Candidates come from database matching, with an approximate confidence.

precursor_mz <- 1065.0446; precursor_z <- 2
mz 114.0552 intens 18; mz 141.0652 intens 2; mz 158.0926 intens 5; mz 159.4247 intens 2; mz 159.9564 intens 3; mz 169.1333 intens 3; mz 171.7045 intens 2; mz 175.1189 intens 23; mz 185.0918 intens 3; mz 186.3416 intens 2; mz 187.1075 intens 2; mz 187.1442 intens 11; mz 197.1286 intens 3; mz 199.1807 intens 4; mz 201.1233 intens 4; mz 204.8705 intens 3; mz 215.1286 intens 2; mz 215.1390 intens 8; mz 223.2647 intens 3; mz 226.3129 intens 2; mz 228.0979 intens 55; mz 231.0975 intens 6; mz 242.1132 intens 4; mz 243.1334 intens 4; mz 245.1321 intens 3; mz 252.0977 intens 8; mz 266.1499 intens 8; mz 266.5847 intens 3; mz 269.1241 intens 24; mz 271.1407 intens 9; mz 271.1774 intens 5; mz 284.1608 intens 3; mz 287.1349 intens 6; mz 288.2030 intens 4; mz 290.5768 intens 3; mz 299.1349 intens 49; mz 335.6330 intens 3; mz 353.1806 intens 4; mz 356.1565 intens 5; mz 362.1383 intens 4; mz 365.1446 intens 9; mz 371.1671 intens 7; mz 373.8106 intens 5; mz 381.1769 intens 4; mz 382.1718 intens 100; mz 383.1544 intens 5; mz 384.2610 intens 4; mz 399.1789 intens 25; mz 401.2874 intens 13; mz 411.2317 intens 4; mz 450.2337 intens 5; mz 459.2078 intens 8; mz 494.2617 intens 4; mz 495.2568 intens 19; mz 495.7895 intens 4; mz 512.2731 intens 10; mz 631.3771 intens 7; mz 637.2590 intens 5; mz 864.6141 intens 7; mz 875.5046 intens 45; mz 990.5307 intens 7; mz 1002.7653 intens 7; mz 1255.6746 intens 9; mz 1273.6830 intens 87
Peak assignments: b1 at 114.0552; y1-NH3 at 158.0926; internal VP-CO at 169.1333; y1 at 175.1189; internal PS at 185.0918; internal SV at 187.1075; internal TL-CO at 187.1442; internal VP at 197.1286; internal TL at 215.1390; b2 at 228.0979; internal TE at 231.0975; internal LE at 243.1334; internal LM at 245.1321; internal VPS-H2O at 266.1499; internal NAT-H2O at 269.1241; a3 at 271.1407; y2-NH3 at 271.1774; internal VPS at 284.1608; internal NAT at 287.1349; y2 at 288.2030; b3 at 299.1349; internal MTE at 362.1383; b4-H2O at 382.1718; b4-NH3 at 383.1544; y3-NH3 at 384.2610; y3 at 401.2874; internal TLED at 459.2078; b5-H2O at 495.2568; internal PSVDL at 512.2731; y5 at 631.3771; y7 at 875.5046; y8 at 990.5307; y11-H2O at 1255.6746; y11 at 1273.6830
Candidate: (+42.01)-ANATLEDVPSVDLMTELLR [99%]
Calculated mass: 2128.0722 Da
Backbone bonds with an ion: 10 of 18
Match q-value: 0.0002
Protein: adenylate kinase (KIW84_042018, A0A9D5AS10)
Position in protein: 2-20
Precursor neutral mass: 2128.075 Da
Residues whose order the peaks leave open: T4-V8, P9-V11, L13-M14, T15-E16

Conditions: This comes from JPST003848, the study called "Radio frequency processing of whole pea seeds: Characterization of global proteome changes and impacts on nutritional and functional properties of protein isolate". Biological source: Lathyrus oleraceus subsp. oleraceus. Experimental condition: material: seed protein isolate. Proteins were proteolysed with trypsin. The peptides were measured on Q Exactive.